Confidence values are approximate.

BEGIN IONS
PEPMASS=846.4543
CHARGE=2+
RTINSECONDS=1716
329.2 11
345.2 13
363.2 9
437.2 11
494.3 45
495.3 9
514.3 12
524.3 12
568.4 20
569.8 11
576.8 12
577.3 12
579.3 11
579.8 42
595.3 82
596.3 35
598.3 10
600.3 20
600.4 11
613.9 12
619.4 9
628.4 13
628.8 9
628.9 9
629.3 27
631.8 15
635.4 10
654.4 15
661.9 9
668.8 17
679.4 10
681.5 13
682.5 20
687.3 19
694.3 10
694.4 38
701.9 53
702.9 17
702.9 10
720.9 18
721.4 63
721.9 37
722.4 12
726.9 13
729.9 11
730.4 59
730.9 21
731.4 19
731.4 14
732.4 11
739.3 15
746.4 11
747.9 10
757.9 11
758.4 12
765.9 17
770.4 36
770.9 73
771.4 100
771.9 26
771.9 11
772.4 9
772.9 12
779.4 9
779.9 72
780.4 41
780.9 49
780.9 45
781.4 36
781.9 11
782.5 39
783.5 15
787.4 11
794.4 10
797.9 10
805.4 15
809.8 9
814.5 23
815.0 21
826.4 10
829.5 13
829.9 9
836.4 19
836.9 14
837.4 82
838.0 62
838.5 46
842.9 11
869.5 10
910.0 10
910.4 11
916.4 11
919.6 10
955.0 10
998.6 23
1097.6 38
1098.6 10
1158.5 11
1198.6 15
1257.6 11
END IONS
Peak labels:
* 437.2 = y4
* 494.3 = y5
* 595.3 = y6
* 694.4 = y7
* 910.4 = y9
* 568.4 = b5
* 681.5 = b6
* 782.5 = b7
* 869.5 = b8
* 998.6 = b9
* 1097.6 = b10
* 1198.6 = b11
* 701.9 = b13^2+
* 730.4 = b14^2+
* 577.3 = y6-18
* 805.4 = y8-18
* 837.4 = prec-18^2+
* 495.3 = y5 isotope
* 596.3 = y6 isotope
* 783.5 = b7 isotope
* 1098.6 = b10 isotope
Assignment: LINARLTSEVTGM(ox)GTL
Assignment confidence: firm, 99%
Chemical formula: C71H126N20O25S | Monoisotopic mass: 1690.8924 Da | Error: +1.0 ppm | Intensity explained: 29% | Backbone bonds with an ion: 10 of 15 | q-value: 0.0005 | Taxon: Homo sapiens | Precursor neutral mass: 1690.894 Da | Stretches of unproven order: L1-R5, T15-L16

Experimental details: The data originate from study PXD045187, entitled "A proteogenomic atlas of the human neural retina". Taxon: Homo sapiens. Experimental condition: material: neural retina; clinical group: healthy (no visual impairment). Proteins were cut into peptides with chymotrypsin. The instrument used was timsTOF Pro 2. MS2 resolution: low (0.5 m/z tolerance).